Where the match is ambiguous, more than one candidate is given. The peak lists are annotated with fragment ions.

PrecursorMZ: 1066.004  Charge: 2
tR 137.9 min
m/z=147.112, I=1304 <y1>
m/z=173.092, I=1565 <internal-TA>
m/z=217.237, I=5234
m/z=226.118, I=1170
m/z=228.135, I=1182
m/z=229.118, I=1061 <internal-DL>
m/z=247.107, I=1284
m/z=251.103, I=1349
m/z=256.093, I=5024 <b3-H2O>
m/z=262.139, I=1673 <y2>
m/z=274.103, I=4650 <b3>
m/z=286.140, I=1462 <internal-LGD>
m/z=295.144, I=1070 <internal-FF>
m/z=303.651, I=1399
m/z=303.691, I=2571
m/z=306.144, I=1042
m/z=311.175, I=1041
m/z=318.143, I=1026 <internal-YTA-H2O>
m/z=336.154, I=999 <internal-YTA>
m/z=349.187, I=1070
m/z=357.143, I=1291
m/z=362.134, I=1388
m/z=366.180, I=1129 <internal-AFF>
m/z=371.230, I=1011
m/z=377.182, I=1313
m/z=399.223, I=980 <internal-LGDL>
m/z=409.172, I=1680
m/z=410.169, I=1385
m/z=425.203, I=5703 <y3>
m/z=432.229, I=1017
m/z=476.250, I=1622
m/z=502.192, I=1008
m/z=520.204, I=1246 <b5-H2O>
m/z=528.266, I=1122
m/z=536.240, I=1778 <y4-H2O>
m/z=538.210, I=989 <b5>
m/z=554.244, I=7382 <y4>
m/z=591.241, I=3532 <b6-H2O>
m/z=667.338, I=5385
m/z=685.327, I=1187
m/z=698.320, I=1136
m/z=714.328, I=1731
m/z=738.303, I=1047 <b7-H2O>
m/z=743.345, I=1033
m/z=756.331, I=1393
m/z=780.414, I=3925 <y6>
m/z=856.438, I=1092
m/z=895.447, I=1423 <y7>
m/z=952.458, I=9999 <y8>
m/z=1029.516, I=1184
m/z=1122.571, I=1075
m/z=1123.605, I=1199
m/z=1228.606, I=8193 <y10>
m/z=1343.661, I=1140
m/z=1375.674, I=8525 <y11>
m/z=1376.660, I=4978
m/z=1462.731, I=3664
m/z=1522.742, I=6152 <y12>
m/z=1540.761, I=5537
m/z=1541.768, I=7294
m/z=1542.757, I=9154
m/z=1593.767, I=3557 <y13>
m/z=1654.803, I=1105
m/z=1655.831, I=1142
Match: ASDYTAFFYLGDLIEYDK (high)
Monoisotopic mass: 2129.9834 Da
Bond coverage: 12 of 17
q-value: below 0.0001
Protein: Phosphate import ATP-binding protein PstB 2 (pstB2, Q8DU23)
Location: 228-245
Species: Streptococcus mutans
Neutral mass: 2129.993 Da
Stretches of unproven order: A1-D3, Y4-T5, Y9-L10

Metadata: Sample organism: Streptococcus mutans serotype C. Recorded for this sample: material: cytoplasmic membrane; medium: Terleckyj defined medium; genotype: wild type. The proteins underwent trypsin digestion. Spectra from Q Exactive HF.